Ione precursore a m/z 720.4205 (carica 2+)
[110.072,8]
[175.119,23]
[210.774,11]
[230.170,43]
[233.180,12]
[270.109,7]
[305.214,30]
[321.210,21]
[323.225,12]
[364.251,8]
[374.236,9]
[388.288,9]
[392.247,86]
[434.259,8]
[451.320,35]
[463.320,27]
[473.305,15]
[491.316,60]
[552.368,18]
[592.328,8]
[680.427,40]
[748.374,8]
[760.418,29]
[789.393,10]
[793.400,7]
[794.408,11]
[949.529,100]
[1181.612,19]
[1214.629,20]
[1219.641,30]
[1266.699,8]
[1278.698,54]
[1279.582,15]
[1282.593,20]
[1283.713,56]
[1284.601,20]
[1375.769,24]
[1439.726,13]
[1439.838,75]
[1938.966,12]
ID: [TMTpro]-SVPGDGATK[TMTpro]
Confidence: secure
Formula: C50[13C]14H108N12[15N]4O20
Error: -0.9 ppm
Share of listed intensity explained: 52%
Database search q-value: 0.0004
Protein: Zinc finger CCCH domain-containing protein 7A (ZC3H7A, Q8IWR0)
Position in protein: 187-195
Neutral mass: 1438.826 Da
Labelled peaks: {"y7": 949.53, "b1": 392.25, "parent": 1439.84, "b2": 491.32, "y4": 680.43, "y1": 451.32, "whole tag": 305.21, "b5": 760.42, "a2": 463.32, "y2": 552.37, "b2-H2O": 473.31, "a1": 364.25, "internal PGD": 270.11}

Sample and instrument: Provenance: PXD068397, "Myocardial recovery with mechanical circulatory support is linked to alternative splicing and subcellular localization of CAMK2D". The sample was sourced from Homo sapiens. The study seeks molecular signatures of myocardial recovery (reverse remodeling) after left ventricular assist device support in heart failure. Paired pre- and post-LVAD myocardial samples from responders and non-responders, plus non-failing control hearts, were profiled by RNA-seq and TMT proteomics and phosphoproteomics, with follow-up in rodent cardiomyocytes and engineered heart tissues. Enzymatic digestion was performed using trypsin. Spectra from Q Exactive HF-X. Multiply charged fragments may be listed at their singly charged m/z, since the data were charge-deconvoluted.